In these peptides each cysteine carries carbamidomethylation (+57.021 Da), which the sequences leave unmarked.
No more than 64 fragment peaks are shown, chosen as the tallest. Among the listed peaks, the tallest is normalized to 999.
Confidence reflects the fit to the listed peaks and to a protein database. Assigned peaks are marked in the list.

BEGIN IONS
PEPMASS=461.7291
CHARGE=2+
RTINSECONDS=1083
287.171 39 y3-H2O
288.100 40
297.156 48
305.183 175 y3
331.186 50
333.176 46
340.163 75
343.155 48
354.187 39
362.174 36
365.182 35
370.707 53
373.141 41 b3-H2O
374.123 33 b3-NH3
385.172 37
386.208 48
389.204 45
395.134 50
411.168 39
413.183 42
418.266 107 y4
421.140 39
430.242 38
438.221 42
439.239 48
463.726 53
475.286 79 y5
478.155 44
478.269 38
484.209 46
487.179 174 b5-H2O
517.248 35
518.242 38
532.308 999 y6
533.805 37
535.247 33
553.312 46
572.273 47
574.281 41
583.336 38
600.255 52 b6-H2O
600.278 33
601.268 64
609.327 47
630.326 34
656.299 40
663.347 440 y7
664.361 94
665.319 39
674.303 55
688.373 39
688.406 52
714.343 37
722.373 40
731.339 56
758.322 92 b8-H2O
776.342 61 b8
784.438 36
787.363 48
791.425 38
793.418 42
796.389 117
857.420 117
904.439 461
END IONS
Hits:
* QMMGGLASK | confident, 99%
Mods: none | Molecular formula: C37H67N11O12S2 | Monoisotopic mass: 921.4412 Da | Mass error: +2.6 ppm | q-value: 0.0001 | Taxon: Brucella abortus | Measured neutral mass: 921.444 Da | Residues the ladder does not order: Q1-M2, A7-S8

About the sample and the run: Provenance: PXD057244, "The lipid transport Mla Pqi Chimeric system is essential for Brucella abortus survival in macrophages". The specimen is from Brucella abortus. Experimental condition: material: cell lysate; extract: Strep-tag affinity pull-down of MpcA (MagStrep XT beads). The proteins had been digested by trypsin. Recorded on timsTOF Pro.